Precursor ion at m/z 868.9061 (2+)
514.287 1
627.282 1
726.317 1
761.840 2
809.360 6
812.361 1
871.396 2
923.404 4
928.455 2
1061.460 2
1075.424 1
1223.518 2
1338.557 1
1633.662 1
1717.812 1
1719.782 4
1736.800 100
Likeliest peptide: LTALDYHNPSGFNC[Carbamidomethyl]K (very strong, 99%)
Modifications: carbamidomethylation on C14
Precursor error: -0.7 ppm
Bonds covered: 7 of 14
Protein match: RNA transcription, translation and transport factor protein (RTRAF, Q9CQE8)
Protein positions: 6-20
Organism: Mus musculus
What each peak is:
809.360	y7
923.404	y8
1223.518	y10
1338.557	y11
726.317	y12++
761.840	y13++
812.361	y14++
514.287	b5
928.455	b8
1736.800	p

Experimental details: Organism(s): Mus musculus. enzyme=trypsin. Instrument for these spectra: timsTOF Pro. Multiply charged fragments may be listed at their singly charged m/z, since the data were charge-deconvoluted.